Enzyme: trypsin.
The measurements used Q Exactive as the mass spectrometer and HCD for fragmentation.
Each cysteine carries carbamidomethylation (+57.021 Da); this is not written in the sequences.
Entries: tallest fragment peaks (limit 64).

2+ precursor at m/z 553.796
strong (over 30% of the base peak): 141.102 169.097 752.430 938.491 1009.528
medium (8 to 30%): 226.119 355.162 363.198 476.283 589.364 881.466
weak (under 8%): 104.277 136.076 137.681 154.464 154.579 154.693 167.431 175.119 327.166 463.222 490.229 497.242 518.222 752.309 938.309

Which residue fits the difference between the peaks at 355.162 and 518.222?
The residue mass of tyrosine (Y) is 163.063, which matches the gap of 163.060.

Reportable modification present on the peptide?
No, there is none to report.

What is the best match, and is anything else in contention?
PAGEYIISTR
Probability correct: 99%

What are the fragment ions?
136.08 (immonium Y), 141.10 (a2), 169.10 (b2), 175.12 (y1), 226.12 (b3), 327.17 (a4), 355.16 (b4), 363.20 (y3), 463.22 (int(GEYI)), 476.28 (y4), 490.23 (a5), 518.22 (b5), 589.36 (y5), 752.43 (y6), 881.47 (y7), 938.49 (y8), 1009.53 (y9)

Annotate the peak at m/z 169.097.
The identity of the m/z 169.097 peak is b2: the first 2 residues (PA), charge 1+.